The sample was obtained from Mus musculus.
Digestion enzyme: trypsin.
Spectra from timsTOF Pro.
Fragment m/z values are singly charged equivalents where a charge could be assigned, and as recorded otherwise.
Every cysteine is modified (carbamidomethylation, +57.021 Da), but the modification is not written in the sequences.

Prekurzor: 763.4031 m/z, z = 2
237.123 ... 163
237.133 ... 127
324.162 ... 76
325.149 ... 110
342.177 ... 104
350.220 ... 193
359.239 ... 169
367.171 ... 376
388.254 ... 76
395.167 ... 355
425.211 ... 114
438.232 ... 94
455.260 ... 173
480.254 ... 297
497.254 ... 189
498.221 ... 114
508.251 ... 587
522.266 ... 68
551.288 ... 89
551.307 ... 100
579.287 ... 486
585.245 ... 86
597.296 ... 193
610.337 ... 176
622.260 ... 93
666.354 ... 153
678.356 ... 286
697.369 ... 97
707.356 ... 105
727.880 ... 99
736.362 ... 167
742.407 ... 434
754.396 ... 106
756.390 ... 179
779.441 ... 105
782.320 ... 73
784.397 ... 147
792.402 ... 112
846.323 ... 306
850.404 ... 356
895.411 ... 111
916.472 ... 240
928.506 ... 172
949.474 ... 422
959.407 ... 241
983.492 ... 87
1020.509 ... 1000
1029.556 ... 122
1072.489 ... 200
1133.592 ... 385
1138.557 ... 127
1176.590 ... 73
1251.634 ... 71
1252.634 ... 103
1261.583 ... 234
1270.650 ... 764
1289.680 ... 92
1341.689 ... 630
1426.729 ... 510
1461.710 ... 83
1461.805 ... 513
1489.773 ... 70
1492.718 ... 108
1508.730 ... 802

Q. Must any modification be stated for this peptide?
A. Yes, the peptide has oxidation on M4.

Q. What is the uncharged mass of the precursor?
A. Computed: 1524.792 Da. Method: (m/z − 1.00728) × 2.

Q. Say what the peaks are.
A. [(388.254, "y3+ +IQK"), (742.407, "y6+ +PEQ"), (916.472, "y8+ +SS"), (1029.556, "y9+ +L"), (1176.590, "y10+ +M(ox)"), (1289.680, "y11+ +L"), (1426.729, "y12+ +H"), (237.133, "b2+ +VH"), (350.220, "b3+ +L"), (497.254, "b4+ +M(ox)"), (610.337, "b5+ +L"), (697.369, "b6+ +S"), (784.397, "b7+ +S"), (1138.557, "b10+ +PEQ"), (1251.634, "b11+ +I"), (754.396, "parent-H2O++"), (1252.634, "b11+ iso1")]

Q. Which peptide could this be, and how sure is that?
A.
- VHLM(ox)LSSPEQIQK	firm

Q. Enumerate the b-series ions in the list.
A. b2, b3, b4, b5, b6, b7, b10 and b11.

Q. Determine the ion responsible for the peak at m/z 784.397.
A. The ion b7+ accounts for m/z 784.397: the first 7 residues (VHLMLSS), charge 1+.

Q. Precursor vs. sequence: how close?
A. Computed m/z 763.4058, giving -3.5 ppm error.